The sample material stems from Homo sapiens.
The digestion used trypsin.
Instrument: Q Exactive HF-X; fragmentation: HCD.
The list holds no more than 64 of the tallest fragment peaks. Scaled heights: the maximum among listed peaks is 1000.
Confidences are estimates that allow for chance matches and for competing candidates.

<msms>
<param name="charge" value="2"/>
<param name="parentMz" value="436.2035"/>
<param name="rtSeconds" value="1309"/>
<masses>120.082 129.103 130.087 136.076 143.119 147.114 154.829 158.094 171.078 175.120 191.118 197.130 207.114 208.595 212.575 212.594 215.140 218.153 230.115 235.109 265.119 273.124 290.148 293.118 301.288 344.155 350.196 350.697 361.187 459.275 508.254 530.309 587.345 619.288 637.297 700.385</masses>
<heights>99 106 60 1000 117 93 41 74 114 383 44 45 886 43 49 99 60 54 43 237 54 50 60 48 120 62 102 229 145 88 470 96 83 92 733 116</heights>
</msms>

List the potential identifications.
AYEFADR
Estimated confidence: 0.99
Other possibilities: none found

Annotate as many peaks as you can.
imm(F) = 120.082, imm(Y) = 136.076, y1-NH3 = 158.094, y1 = 175.120, a2 = 207.114, b2 = 235.109, y2-NH3 = 273.124, y2 = 290.148, y3-NH3 = 344.155, y3 = 361.187, y4 = 508.254, y5-H2O = 619.288, y5 = 637.297

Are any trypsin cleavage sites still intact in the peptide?
No, none.

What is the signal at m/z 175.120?
m/z 175.120 is identified as y1, representing the last residue (R), charge 1+.